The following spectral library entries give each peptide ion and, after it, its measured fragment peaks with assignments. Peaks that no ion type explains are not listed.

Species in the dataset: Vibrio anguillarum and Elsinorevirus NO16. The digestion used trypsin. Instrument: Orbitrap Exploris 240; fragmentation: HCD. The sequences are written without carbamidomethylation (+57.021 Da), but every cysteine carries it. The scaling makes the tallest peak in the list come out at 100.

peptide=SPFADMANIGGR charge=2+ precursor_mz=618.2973
[
120.0806[100] = immonium F
129.1136[13] = immonium R
143.1177[39] = int. IG-CO
157.0963[62] = a2
171.1128[31] = int. IG
175.1182[34] = y1
185.0921[48] = b2
217.1341[19] = int. PF-CO
228.1353[7] = int. NI
245.1285[16] = int. PF
289.1629[11] = y3
314.1478[16] = b3-H2O
332.1600[15] = b3
402.2459[14] = y4
431.1914[18] = int. PFAD
516.2869[17] = y5
587.3281[24] = y6
718.3672[60] = y7
833.3938[54] = y8
904.4240[84] = y9
1051.4923[75] = y10
]
How sure: high

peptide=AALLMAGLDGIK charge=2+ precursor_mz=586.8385
[
104.0524[11] = immonium M
115.0865[29] = a2
129.1029[16] = y1-H2O
130.0865[13] = y1-NH3
143.0815[33] = b2
147.1130[33] = y1
157.1338[8] = int. AL-CO
185.1282[9] = int. AL
199.1797[36] = int. LL-CO
203.0859[7] = int. MA
227.1754[17] = int. LL
256.1652[86] = b3
260.1057[7] = int. MAG
260.1978[8] = y2
286.1393[8] = int. GLD
316.1719[6] = int. LMA
317.2181[33] = y3
343.1600[10] = int. GLDG
369.2477[6] = b4
432.2468[19] = y4
545.3322[11] = y5
602.3497[43] = y6
673.3886[62] = y7
786.4164[8] = y8-H2O
804.4250[100] = y8
917.5132[41] = y9
1030.6080[11] = y10
]
How sure: high

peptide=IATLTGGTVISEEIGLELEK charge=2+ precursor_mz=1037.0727
[
147.1127[40] = y1
157.1338[18] = a2
185.1290[68] = b2
187.1446[53] = int. TL-CO
201.1231[26] = int. TV
215.1385[46] = int. TL
243.1340[22] = int. EI
268.1633[91] = b3-H2O
272.1604[17] = int. LTG
286.1749[100] = b3
389.2404[26] = y3
413.2392[24] = int. EIGL
518.2848[21] = y4
631.3705[18] = y5
688.3875[72] = y6
801.4712[24] = y7
930.5122[35] = y8
1146.5862[47] = y10
1147.5861[52] = y10 isotope
1259.6702[40] = y11
]
How sure: high

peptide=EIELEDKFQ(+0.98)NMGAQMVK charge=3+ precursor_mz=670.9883
[
101.0707[14] = immonium Q
102.0549[41] = a1
104.0527[15] = immonium M
120.0806[51] = immonium F
129.0652[16] = int. GA
129.1021[56] = y1-H2O
130.0859[8] = y1-NH3
147.1120[22] = y1
215.1387[100] = a2
225.1231[22] = b2-H2O
243.1337[28] = b2
244.1307[14] = int. DK
245.0784[4] = int. ED
246.1810[13] = y2
257.1256[10] = int. GAQ
260.1055[4] = int. QM
354.1652[12] = b3-H2O
372.1751[7] = b3
377.2227[9] = y3
388.1657[6] = int. MGAQ
505.2789[6] = y4
576.3134[4] = y5
633.3363[19] = y6
641.8161[4] = y11^2+
699.3316[5] = y12^2+
763.8674[4] = y13^2+
764.3810[11] = y7
820.4003[5] = y14^2+
878.4197[10] = y8
990.4445[5] = y9-NH3
1007.4696[8] = y9
1137.4935[4] = y10-NH3
1154.5463[15] = y10
]
How sure: fairly high